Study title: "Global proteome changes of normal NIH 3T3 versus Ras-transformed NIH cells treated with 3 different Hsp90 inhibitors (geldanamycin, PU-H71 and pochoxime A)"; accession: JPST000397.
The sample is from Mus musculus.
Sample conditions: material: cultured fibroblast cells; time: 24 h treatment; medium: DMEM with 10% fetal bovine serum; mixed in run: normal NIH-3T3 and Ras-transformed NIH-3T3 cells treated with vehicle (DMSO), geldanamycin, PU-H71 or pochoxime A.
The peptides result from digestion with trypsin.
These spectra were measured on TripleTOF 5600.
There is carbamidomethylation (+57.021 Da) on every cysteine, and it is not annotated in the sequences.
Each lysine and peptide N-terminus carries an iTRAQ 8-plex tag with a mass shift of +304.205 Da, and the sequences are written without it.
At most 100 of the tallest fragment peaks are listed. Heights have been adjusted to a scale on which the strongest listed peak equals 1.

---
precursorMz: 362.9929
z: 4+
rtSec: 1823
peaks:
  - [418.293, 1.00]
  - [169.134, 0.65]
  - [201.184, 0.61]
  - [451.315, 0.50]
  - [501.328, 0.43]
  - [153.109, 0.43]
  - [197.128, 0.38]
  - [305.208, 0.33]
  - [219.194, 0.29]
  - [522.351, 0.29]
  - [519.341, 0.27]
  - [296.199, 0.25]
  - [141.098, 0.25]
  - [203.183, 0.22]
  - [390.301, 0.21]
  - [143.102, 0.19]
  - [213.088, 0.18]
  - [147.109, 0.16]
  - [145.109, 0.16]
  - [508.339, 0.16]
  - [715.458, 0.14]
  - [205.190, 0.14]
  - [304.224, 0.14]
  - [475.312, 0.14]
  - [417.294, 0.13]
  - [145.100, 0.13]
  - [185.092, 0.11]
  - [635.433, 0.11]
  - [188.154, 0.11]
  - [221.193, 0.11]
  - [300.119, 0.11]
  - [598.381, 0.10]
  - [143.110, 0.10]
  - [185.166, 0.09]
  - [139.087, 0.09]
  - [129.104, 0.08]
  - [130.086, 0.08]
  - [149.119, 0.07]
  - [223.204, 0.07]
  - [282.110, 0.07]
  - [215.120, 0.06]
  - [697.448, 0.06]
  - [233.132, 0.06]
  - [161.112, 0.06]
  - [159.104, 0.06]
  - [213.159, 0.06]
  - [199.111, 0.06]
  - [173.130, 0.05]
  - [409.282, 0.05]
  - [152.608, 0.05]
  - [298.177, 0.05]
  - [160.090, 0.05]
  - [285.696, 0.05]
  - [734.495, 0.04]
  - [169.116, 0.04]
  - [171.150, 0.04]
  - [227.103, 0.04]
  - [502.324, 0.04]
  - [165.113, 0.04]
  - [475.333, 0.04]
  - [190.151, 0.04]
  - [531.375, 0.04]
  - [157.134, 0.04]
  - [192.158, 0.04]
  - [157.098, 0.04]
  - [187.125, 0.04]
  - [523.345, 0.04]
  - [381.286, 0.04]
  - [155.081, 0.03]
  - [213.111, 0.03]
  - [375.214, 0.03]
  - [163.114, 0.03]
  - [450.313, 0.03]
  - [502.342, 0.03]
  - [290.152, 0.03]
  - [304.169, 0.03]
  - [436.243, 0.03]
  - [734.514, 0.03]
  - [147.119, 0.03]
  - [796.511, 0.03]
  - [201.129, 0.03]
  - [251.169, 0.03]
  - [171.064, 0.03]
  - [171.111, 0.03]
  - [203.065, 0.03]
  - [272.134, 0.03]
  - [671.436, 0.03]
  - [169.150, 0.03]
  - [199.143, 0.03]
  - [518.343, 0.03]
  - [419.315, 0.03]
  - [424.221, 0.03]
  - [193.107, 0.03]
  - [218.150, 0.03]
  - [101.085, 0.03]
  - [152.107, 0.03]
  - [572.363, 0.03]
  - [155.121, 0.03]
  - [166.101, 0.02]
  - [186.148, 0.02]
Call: LTPVVLAK [0.99]
Calculated monoisotopic mass: 1447.9588 Da | Precursor error: -11.2 ppm | Explained intensity: 32% | Source protein: Dynactin subunit 2 (Dctn2, Q99KJ8) | Residues: 133-140 | Organism: Mus musculus | Residues whose order the peaks leave open: none
Ions assigned:
m/z 305.21: cleaved tag
m/z 390.30: a(1)
m/z 417.29: y(5) 2+
m/z 418.29: b(1)
m/z 451.32: y(1)
m/z 501.33: b(2)-H2O
m/z 519.34: b(2)
m/z 522.35: y(2)
m/z 598.38: b(3)-H2O
m/z 635.43: y(3)
m/z 697.45: b(4)-H2O
m/z 715.46: b(4)
m/z 734.50: y(4)
m/z 796.51: b(5)-H2O